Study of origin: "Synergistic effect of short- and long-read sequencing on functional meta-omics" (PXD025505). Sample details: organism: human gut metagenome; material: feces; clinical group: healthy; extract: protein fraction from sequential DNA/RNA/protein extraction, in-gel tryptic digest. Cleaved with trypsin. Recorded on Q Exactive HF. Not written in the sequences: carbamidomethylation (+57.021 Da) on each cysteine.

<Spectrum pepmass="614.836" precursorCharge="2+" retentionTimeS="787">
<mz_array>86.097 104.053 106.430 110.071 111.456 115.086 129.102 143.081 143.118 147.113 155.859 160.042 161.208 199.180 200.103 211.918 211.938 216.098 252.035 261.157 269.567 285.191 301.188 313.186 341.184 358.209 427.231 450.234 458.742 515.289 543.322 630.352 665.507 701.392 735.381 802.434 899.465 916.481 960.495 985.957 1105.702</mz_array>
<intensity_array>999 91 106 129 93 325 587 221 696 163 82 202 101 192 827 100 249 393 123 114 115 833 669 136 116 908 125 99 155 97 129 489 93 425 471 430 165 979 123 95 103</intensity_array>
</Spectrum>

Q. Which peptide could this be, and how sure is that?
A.
#1 AAGINTASGKPNK (high)

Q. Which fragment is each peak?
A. 86.097 (immonium L/I); 916.481 (y9); 358.209 (y3); 285.191 (a4); 200.103 (b3); 129.102 (y1-H2O); 630.352 (y6); 802.434 (y8); 701.392 (y7); 216.098 (int(NT)); 115.086 (a2); 143.081 (b2); 899.465 (y9-NH3); 147.113 (y1); 458.742 (y9++); 313.186 (b4); 543.322 (y5); 427.231 (b5); 341.184 (y3-NH3); 261.157 (y2); 450.234 (y9-NH3++); 515.289 (y10++)

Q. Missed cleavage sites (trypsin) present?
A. No missed cleavages.

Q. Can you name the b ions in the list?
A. b2, b3, b4 and b5.

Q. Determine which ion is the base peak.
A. You are looking at immonium L/I at m/z 86.097, which corresponds to the immonium ion of leucine or isoleucine.